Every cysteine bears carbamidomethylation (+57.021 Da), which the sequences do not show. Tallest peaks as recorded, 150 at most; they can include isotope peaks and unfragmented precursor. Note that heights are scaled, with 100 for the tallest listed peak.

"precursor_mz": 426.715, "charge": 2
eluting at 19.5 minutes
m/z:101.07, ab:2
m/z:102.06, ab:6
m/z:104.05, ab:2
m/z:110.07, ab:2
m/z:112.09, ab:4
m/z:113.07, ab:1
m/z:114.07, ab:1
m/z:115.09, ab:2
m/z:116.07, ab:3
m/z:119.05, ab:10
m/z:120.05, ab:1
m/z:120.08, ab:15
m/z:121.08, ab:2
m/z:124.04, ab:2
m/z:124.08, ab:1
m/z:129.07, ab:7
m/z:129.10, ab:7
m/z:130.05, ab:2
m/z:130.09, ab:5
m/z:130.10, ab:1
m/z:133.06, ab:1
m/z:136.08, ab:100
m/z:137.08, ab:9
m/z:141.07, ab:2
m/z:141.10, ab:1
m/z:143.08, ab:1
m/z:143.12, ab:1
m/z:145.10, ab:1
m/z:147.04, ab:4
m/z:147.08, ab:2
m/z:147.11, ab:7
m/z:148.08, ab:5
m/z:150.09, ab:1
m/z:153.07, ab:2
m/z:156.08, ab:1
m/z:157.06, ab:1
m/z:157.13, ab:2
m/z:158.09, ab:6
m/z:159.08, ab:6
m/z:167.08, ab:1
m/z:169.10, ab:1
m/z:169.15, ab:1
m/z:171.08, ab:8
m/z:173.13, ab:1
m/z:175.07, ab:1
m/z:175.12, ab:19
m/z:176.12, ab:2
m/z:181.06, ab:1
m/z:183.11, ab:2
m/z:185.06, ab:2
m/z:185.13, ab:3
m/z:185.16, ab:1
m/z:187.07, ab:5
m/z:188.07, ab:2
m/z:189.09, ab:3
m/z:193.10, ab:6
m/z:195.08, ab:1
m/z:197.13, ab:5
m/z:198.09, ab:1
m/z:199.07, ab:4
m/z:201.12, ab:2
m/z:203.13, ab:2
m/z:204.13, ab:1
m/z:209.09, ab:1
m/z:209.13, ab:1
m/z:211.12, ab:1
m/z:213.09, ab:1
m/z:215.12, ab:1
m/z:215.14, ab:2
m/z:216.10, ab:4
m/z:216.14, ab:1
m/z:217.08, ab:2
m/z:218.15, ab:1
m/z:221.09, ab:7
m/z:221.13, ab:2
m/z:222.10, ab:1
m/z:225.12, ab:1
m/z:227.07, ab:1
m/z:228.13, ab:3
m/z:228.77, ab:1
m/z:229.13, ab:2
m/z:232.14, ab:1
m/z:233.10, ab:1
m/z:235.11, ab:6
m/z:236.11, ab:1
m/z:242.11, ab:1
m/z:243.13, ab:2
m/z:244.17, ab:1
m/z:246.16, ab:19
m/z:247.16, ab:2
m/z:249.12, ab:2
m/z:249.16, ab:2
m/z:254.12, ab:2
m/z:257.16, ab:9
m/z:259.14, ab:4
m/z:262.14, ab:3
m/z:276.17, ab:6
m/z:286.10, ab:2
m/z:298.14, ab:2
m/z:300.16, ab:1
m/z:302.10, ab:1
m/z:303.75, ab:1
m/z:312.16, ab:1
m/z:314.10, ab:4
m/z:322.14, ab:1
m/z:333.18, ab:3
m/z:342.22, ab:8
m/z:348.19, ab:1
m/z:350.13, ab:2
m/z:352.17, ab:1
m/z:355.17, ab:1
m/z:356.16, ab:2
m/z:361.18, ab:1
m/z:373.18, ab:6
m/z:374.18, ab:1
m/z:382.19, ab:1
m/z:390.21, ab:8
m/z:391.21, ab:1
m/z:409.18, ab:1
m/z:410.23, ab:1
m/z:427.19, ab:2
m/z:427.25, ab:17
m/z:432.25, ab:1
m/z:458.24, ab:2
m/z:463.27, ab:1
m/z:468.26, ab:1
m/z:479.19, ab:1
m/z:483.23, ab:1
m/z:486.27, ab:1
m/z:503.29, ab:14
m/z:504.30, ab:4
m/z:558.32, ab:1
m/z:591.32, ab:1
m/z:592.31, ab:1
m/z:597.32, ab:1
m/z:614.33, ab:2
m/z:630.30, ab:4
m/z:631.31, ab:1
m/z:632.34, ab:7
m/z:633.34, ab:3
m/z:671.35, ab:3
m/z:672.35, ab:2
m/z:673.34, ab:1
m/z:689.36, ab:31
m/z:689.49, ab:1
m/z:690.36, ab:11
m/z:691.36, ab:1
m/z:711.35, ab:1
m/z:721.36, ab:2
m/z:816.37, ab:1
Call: YGEINTR, 0.99
Modifications: none
Monoisotopic mass: 851.4137 Da
Bond coverage: 6 of 6
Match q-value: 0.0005
Precursor neutral mass: 851.415 Da
Ion assignments: 102.06 immonium E, 112.09 immonium R-NH3, 136.08 immonium Y, 137.08 immonium Y iso1, 158.09 y1-NH3, 159.08 internal GE-CO, 175.12 y1, 176.12 y1 iso1, 187.07 internal GE, 193.10 a2, 198.09 internal NT-H2O, 215.14 internal EI-CO, 216.10 internal NT, 221.09 b2, 222.10 b2 iso1, 225.12 internal EI-H2O, 228.13 internal IN, 243.13 internal EI, 259.14 y2-NH3, 276.17 y2, 300.16 internal GEI, 322.14 a3, 350.13 b3, 373.18 y3-NH3, 374.18 y3-NH3 iso1, 390.21 y3, 486.27 y4-NH3, 503.29 y4, 504.30 y4 iso1, 614.33 y5-H2O, 632.34 y5, 633.34 y5 iso1, 671.35 y6-H2O, 689.36 y6, 690.36 y6 iso1, 691.36 y6 iso2

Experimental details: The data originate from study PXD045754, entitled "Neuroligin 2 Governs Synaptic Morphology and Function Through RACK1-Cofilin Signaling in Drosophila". The biological material was derived from Drosophila melanogaster. Recorded for this sample: extract: affinity pull-down. Proteins were cut into peptides with trypsin. Mass spectrometer Q Exactive, fragmentation HCD.